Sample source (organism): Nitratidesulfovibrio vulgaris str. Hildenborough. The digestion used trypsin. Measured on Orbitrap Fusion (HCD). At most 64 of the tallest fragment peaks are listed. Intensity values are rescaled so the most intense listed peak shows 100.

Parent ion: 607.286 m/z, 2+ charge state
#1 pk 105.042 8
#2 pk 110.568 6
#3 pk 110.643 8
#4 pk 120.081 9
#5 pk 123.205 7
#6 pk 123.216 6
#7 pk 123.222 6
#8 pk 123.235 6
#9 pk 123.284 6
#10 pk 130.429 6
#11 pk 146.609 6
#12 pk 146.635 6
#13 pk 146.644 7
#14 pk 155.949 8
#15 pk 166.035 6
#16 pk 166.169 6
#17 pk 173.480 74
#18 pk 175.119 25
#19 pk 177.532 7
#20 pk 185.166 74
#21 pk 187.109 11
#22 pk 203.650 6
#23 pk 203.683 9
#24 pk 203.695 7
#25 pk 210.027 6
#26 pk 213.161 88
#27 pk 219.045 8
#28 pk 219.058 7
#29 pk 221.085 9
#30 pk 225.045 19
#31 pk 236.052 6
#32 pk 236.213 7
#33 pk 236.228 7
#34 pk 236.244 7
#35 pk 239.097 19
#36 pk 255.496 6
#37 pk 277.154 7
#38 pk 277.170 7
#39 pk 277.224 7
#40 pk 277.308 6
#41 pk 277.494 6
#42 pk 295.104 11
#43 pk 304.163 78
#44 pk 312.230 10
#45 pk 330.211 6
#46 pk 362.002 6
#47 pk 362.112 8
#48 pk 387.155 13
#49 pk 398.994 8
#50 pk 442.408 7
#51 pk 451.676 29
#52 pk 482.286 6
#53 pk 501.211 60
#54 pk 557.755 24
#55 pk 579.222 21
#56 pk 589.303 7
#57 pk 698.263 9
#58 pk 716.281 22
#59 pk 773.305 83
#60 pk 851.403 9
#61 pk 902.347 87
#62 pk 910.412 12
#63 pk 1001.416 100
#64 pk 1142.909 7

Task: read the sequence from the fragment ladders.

The precursor at m/z 607.286, charge 2+, has a neutral mass of 1212.557 Da.

From a start of water plus a proton (19.018), the y ions read from the C-terminal end:
y1 175.119: +156.101 = R
y2 304.163: +129.044 = E
y4 579.222: +275.059 = a gap that fits C(+57.02) + D (order open)
y5 716.281: +137.059 = H
y6 773.305: +57.024 = G
y7 902.347: +129.042 = E
y8 1001.416: +99.069 = V
MH+ exceeds the last y ion by 212.15, corresponding to a gap that fits L/I + V (order open)

b-ion ladder, read starting at the N-terminus, from a single proton (1.007):
b2 213.161: +212.154 = a gap that fits L/I + V (order open)
b3 312.230: +99.069 = V
b ion 910.412: +598.182 = an unresolved gap
End of the b ladder to MH+ - H2O: 285.14 = a gap that fits E + R, or V + W (order open)

Putting the steps together: <212.154>VEGH<275.059>ER. This is not a full sequence.

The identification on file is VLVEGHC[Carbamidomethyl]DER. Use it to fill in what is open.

212.154 Da is VL, whose residues add up to 212.152.
275.059 Da is C[Carbamidomethyl]D, whose residues add up to 275.058.
The whole peptide comes to 1212.556 Da, against 1212.557 measured.

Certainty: 0.99
Assignments: 175.12 y1, 304.16 y2, 579.22 y4, 716.28 y5, 773.31 y6, 387.16 y6²⁺, 902.35 y7, 451.68 y7²⁺, 1001.42 y8, 501.21 y8²⁺, 557.76 y9²⁺, 213.16 b2, 312.23 b3, 910.41 b8, 185.17 a2